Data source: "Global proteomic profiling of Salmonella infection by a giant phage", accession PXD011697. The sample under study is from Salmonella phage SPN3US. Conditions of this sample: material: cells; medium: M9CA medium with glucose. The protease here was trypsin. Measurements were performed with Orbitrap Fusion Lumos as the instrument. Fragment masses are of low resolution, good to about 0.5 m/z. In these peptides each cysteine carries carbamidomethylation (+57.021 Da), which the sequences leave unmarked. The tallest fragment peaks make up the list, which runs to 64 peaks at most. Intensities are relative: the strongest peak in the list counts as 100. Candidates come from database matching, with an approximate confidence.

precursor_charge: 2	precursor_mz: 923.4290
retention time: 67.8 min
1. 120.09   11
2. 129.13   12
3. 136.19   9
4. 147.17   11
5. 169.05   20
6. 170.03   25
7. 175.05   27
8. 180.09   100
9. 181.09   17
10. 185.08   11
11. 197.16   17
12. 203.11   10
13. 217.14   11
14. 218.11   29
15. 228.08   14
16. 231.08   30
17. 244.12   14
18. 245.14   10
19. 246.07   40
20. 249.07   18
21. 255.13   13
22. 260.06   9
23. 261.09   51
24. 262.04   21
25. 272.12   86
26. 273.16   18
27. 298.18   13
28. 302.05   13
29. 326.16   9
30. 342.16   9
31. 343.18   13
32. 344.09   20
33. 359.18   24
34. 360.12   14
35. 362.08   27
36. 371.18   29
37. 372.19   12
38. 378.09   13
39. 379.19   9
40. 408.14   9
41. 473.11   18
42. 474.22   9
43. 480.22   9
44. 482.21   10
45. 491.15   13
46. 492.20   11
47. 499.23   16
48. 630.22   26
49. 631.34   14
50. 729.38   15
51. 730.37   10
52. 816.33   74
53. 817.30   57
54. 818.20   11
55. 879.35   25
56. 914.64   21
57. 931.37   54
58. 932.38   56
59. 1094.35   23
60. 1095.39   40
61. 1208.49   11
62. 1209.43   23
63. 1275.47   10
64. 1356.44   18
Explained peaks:
120.09	F immonium
175.05	y1
261.09	b2
272.12	y2
344.09	b3-H2O
362.08	b3
371.18	y3
473.11	b4-H2O
482.21	y4-NH3
491.15	b4
499.23	y4
630.22	y5
631.34	y5 iso1
729.38	y6
816.33	y7
931.37	y8
1094.35	y9
1208.49	y10
Sequences that fit:
* LM[+15.9949]TEFNYN[+0.9840]SVMQVPR - 0.85
* anything else - 0.15
Calculated monoisotopic mass: 1844.8437 Da
Error: -0.1 ppm
Matched intensity: 37%
Cleavages seen: 13 of 14
Precursor neutral mass: 1844.843 Da
Stretches of unproven order: L1-M2